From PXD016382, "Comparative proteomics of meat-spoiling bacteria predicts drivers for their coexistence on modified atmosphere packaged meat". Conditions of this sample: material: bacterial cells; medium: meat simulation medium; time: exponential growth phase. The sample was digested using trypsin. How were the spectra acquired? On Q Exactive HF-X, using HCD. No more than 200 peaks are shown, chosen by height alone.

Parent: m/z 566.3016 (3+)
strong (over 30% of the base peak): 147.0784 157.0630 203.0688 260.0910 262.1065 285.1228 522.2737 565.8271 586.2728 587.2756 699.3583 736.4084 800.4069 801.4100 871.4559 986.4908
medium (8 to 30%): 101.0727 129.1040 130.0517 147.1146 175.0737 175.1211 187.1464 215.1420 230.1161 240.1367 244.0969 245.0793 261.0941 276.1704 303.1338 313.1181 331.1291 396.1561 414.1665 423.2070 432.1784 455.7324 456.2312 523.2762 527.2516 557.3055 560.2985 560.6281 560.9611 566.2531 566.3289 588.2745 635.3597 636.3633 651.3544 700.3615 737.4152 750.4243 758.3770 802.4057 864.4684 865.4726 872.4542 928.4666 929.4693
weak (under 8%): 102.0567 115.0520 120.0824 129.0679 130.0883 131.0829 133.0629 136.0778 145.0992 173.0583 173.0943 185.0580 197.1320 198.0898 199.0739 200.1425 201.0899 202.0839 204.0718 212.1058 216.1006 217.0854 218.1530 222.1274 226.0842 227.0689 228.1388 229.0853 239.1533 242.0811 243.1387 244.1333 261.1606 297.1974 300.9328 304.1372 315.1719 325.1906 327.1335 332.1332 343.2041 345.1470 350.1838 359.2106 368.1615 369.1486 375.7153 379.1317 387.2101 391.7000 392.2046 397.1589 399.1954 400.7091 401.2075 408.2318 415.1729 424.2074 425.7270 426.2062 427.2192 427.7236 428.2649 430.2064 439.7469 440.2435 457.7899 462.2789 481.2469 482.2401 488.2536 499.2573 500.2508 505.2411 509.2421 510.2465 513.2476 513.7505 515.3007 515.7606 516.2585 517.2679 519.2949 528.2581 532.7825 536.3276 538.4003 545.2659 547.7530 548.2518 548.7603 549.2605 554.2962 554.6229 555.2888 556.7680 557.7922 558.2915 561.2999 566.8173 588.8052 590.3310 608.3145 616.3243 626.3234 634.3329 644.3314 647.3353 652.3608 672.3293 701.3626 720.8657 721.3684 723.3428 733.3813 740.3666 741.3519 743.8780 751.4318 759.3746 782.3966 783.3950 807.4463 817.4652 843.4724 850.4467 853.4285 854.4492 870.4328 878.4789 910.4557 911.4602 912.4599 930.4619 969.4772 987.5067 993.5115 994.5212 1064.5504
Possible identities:
#1 QKFTQADGAVDKFNK | strong, 90%
PTMs: none
Calculated mass: 1695.8580 Da
Matched intensity: 12%
Backbone bonds with an ion: 11 of 14
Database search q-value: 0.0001
Assigned peaks:
129.10	y1-H2O
560.63	parent-NH3 3+
101.07	a1
147.11	y1
651.35	y5
560.96	parent-NH3 3+ isotope
240.14	b2-NH3
750.42	y6
560.30	parent-H2O 3+
120.08	imm F
439.75	y8 2+
239.15	b2-H2O
130.09	y1-NH3
878.48	y8
131.08	y2 2+
993.51	y9
408.23	y3
536.33	y4
647.34	y12 2+
401.21	b7-H2O 2+
375.72	y6 2+
720.87	y13 2+
721.37	y13 2+ isotope
1064.55	y10
616.32	b5-NH3
244.13	y2-NH3
430.21	b8-NH3 2+
261.16	y2
652.36	y5 isotope
634.33	y5-NH3
519.29	y4-NH3
561.30	parent-NH3 3+ 2nd isotope
751.43	y6 isotope
488.25	b4-NH3
994.52	y9 isotope
387.21	b3-NH3
532.78	y10 2+
Apparently also in the isolation window: SDGATLYM[Oxidation]TR, charge 2, m/z 565.77; its peaks: y1 175.12, b2 203.07, b3 260.09, y2 276.17, b4 331.13, y3 423.21, b5 432.18, b6 545.27, y4 586.27, y5 699.36, y6 800.41, y8 928.47